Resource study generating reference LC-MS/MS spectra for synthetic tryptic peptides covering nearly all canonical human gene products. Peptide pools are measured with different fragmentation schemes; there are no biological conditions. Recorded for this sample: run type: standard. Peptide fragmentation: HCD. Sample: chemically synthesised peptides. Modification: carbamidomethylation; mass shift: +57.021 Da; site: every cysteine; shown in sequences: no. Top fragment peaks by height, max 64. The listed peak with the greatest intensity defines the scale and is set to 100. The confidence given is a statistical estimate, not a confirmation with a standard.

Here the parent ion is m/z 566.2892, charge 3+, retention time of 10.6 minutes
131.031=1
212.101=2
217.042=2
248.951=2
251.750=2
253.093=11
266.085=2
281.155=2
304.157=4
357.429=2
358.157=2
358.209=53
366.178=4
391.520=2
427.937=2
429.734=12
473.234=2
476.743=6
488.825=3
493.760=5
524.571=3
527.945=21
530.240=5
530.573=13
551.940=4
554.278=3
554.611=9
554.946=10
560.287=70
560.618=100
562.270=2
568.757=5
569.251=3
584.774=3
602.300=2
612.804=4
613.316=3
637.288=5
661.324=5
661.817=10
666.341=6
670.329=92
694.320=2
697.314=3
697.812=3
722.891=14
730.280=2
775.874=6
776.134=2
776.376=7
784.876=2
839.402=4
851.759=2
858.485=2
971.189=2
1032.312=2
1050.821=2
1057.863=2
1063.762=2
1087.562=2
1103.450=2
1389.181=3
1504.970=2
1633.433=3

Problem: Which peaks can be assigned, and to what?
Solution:
212.101  PN internal
253.093  b2
358.209  y3
366.178  b3
429.734  b7 2+
473.234  y4
476.743  y8 2+
493.760  b8 2+
527.945  y13 3+
560.287  precursor-H2O 3+
560.618  precursor-NH3 3+
602.300  y10 2+
612.804  b10 2+
661.324  b11-H2O 2+
661.817  b11-NH3 2+
666.341  y11 2+
670.329  b11 2+
694.320  y6-NH3
722.891  y12 2+
775.874  b13 2+
776.376  b13 2+ isotope
839.402  y7
1087.562  b9

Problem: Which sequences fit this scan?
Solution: DHLKNHLQTHDPNK (almost certain, 99%)